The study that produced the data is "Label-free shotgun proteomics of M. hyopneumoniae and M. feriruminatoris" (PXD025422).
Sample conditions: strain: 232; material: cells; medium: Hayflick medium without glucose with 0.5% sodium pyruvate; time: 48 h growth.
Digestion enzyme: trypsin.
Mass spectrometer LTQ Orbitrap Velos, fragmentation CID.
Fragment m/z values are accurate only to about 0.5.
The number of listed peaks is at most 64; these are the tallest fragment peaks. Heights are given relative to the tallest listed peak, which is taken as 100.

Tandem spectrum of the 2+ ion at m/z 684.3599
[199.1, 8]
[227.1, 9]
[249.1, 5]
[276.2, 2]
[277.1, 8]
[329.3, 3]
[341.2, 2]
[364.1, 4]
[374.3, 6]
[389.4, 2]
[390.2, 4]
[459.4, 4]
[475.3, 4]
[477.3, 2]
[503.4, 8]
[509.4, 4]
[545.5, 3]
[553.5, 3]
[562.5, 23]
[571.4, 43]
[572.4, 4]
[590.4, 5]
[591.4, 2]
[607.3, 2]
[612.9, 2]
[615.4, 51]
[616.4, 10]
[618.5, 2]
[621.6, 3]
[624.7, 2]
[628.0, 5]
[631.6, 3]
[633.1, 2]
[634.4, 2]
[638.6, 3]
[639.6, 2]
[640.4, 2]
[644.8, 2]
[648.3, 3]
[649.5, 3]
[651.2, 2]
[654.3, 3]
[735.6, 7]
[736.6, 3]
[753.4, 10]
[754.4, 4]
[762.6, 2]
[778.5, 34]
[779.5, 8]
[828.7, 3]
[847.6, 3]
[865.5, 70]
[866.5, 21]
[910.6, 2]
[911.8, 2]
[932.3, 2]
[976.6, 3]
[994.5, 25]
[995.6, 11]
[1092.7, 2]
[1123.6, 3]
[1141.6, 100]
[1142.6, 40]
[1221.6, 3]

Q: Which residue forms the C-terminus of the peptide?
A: The residue is lysine (K).

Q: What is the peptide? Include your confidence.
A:
- IIFESYPEIEK (99%)

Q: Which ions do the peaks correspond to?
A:
ion	m/z
y(9)	1141.6
y(7)	865.5
y(5)	615.4
y(9)^2+	571.4
y(9) isotope	1142.6
y(6)	778.5
y(8)	994.5
y(9)-H2O^2+ or a(5)	562.5
y(7) isotope	866.5
y(8) isotope	995.6
y(5) isotope	616.4
b(6)	753.4
b(2)	227.1
b(4)	503.4
y(6) isotope	779.5
b(6)-H2O	735.6
b(3)	374.3
b(5)	590.4
y(10)^2+	628.0
b(6) isotope	754.4
a(4)	475.3
y(9)-H2O	1123.6
b(10)	1221.6
b(6)-H2O isotope	736.6
y(3)	389.4
b(5) isotope	591.4
b(9)	1092.7
y(2)	276.2

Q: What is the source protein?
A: ABC transporter ATP binding protein (mhp611, Q5ZZU6, Mesomycoplasma hyopneumoniae), residues 827 to 837.